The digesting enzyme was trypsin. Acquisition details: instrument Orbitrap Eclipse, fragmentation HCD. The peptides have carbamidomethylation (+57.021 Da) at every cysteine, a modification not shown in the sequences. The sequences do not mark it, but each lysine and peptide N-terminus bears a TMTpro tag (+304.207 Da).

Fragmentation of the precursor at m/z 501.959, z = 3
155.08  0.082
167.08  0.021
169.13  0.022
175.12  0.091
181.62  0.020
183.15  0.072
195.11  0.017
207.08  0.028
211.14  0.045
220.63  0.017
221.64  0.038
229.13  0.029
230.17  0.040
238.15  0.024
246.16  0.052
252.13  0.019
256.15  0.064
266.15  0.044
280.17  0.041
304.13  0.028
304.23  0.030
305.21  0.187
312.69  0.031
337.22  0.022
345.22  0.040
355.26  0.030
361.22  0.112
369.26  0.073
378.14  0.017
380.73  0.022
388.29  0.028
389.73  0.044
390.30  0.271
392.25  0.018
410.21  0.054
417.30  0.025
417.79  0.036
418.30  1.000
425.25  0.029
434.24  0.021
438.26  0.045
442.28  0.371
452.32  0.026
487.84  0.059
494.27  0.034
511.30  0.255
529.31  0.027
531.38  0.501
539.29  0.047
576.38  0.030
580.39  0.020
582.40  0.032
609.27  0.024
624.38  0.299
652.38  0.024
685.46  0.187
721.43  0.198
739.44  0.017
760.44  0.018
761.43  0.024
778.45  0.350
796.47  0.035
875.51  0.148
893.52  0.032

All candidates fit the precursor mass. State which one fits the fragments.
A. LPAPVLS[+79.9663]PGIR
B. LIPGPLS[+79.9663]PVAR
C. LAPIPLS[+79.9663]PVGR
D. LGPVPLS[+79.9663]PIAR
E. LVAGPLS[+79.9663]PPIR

Result: B, LIPGPLS[+79.9663]PVAR. Looking at matched b and y ions, we get 6 for A, 10 for B, 2 for C, 3 for D and 2 for E.

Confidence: 0.99
Identified fragments:
b1	418.30
b2	531.38
y4	442.28
y8-H3PO4	778.45
y6-H3PO4	624.38
a1	390.30
y5-H3PO4	511.30
y7-H3PO4	721.43
b4	685.46
intact tag	305.21
y9-H3PO4	875.51
y7-H3PO4²⁺	361.22
y1	175.12
PG internal	155.08
IP-CO internal	183.15
y5-H3PO4²⁺	256.15
y7²⁺	410.21
y2	246.16
IP internal	211.14
y9-H3PO4²⁺	438.26
y8-H3PO4²⁺	389.73
y3	345.22
y4²⁺	221.64
y6-H3PO4²⁺	312.69
y2-NH3	229.13
y4-NH3	425.25
y5	609.27
PGP internal	252.13
PLS[+79.9663] internal	378.14